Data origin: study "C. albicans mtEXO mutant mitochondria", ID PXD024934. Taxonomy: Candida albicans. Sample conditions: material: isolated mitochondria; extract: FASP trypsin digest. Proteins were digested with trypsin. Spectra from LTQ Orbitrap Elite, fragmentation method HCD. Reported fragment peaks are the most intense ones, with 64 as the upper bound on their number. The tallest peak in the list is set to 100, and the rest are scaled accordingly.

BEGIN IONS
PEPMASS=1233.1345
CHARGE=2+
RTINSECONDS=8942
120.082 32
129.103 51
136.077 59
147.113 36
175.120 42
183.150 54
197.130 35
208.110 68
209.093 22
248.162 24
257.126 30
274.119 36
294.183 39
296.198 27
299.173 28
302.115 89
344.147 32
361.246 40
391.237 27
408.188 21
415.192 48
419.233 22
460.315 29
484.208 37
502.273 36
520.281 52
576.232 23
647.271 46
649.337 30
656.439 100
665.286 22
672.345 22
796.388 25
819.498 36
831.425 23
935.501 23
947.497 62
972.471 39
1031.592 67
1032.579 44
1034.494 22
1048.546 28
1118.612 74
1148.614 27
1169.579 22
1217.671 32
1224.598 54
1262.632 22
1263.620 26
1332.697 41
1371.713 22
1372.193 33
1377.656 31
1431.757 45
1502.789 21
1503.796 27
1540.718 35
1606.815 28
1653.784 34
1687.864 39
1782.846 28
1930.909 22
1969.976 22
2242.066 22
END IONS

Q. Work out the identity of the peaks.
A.
147.113: y1
248.162: y2
361.246: y3
460.315: y4
656.439: y6
819.498: y7
1031.592: y9
1118.612: y10
1217.671: y11
1332.697: y12
1431.757: y13
1502.789: y14
1687.864: y16
344.147: b3
665.286: b6
1034.494: b10
129.103: y1-H2O
484.208: b5-H2O
647.271: b6-H2O
1224.598: p-NH3(2+)
257.126: int GQA
296.198: int PVV
299.173: int LGQ
136.077: Imm-Y
1503.796: y14 M+1

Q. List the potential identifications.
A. DDLASYLGQAVDVSPDYPVVITK (high, 99%)

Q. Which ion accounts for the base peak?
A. The ion y6 gives the peak at m/z 656.439; it corresponds to the last 6 residues (PVVITK), charge 1+.

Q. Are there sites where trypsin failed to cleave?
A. No missed sites.

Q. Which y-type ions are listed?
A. y1, y2, y3, y4, y6, y7, y9, y10, y11, y12, y13, y14 and y16.

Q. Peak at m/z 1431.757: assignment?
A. Peak at m/z 1431.757, assigned y13: the last 13 residues (VDVSPDYPVVITK), charge 1+.